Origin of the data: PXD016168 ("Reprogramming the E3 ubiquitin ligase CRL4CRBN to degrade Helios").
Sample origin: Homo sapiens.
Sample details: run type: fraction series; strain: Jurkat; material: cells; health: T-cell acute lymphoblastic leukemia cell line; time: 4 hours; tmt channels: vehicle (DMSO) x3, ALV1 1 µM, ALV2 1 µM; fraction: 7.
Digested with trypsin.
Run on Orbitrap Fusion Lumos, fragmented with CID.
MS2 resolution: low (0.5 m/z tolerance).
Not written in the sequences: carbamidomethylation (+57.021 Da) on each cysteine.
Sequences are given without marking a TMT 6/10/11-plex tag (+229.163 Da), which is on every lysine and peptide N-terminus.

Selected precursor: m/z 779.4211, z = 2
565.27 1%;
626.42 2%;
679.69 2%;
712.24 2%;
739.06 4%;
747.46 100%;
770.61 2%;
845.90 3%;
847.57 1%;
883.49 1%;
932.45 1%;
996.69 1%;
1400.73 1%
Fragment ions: y3 = 626.42, parent-H2O++ = 770.61, b6 = 932.45
Putative IDs:
- ANM[+15.9949]LQEYSK - strong
Mods: oxidation on M3 | Theoretical neutral mass: 1556.8274 Da | Precursor mass error: +0.1 ppm | Bonds covered: 1 of 8 | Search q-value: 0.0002